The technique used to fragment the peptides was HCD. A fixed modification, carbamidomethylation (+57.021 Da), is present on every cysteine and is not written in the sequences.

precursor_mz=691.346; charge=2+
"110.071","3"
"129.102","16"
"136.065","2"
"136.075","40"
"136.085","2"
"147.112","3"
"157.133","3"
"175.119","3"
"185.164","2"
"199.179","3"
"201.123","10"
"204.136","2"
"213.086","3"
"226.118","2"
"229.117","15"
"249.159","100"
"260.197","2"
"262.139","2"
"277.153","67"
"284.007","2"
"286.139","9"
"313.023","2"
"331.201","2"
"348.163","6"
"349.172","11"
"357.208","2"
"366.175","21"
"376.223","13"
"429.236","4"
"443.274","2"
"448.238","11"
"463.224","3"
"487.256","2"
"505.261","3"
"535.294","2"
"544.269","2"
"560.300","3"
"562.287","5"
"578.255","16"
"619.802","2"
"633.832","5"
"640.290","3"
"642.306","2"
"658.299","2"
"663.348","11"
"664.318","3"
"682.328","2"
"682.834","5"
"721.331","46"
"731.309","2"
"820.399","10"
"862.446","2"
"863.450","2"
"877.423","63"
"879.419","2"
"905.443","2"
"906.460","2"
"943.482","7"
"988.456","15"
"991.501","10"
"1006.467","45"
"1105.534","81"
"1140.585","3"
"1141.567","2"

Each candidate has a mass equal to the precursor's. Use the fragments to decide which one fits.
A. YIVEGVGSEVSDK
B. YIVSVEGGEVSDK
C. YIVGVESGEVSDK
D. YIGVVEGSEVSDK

A = YIVEGVGSEVSDK. Counting the matched b and y ions gives 14 for A, 8 for B, 9 for C and 8 for D.

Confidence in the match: 99%
Peak assignments:
129.102 y1-H2O
136.075 Y immonium
147.112 y1
201.123 internal-VE-CO
229.117 internal-VE
249.159 a2
262.139 y2
277.153 b2
286.139 internal-VEG
349.172 y3
376.223 b3
448.238 y4
487.256 b4-H2O
505.261 b4
544.269 b5-H2O
562.287 b5
664.318 y6
682.328 parent-H2O(2+)
682.834 parent-NH3(2+)
721.331 y7
820.399 y8
877.423 y9
988.456 y10-H2O
1006.467 y10
1105.534 y11